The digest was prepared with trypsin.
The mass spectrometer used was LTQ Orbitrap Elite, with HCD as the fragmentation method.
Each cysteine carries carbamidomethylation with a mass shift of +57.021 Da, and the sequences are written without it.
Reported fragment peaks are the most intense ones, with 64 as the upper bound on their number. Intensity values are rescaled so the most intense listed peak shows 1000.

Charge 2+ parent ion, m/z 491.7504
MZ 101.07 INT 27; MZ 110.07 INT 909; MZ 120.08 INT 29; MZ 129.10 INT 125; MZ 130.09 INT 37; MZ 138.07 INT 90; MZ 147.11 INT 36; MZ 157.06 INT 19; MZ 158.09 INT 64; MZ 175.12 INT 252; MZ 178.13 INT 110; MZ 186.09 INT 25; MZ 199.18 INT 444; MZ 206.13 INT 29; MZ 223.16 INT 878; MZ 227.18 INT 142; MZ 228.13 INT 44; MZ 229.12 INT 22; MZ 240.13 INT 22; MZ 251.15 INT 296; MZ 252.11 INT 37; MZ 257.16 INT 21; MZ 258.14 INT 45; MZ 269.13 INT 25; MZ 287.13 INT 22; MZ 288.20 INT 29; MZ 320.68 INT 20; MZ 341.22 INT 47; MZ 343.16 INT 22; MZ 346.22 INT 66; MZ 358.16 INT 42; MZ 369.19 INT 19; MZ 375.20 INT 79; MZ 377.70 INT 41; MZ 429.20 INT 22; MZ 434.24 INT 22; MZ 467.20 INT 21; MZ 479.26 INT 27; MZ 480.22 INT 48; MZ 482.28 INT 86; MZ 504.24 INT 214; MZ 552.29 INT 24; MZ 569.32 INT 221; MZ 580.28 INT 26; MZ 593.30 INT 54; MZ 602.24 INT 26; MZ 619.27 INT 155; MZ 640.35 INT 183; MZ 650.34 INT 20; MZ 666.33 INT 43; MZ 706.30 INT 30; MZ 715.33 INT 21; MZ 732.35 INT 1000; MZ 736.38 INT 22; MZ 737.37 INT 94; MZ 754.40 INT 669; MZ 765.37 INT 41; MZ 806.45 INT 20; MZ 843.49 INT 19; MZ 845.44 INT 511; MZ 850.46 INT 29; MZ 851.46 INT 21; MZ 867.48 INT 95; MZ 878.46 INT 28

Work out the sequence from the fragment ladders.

Precursor m/z = 491.7504, charge = 2+, neutral mass = 981.486 Da.

y series, reading in from the C-terminus, initial value water plus a proton (19.018):
y1 175.12: +156.10 = R
y3 375.20: +200.08 = a gap consistent with A + E
y4 504.24: +129.04 = E
y5 619.27: +115.03 = D
y6 732.35: +113.08 = L/I
y7 845.44: +113.09 = L/I
From the last y ion to the intact peptide (MH+): 137.05 = H

b series from the N-terminal end, starting value H+ (1.007):
b2 251.15: +250.14 = a gap consistent with H + L/I
b4 479.26: +228.11 = a gap consistent with D + L/I, or E + V, or M + P

Sequence with mass gaps: HLLDE(200.08 Da)R. L is written for L/I.

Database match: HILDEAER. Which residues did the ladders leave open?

The gap of 200.08 is AE, calculated 200.080.
The peptide's calculated mass is 981.488 Da.

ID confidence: 99%
Assigned peaks:
- immonium H, 110.07
- y1-NH3, 158.09
- y1, 175.12
- internal IL-CO, 199.18
- a2, 223.16
- internal IL, 227.18
- internal LD, 229.12
- b4++, 240.13
- b2, 251.15
- y2-NH3, 287.13
- b3-H2O, 346.22
- y6-NH3++, 358.16
- y3, 375.20
- internal LDEA, 429.20
- b4, 479.26
- y4, 504.24
- y5-NH3, 602.24
- y5, 619.27
- y6-NH3, 715.33
- y6, 732.35
- y7, 845.44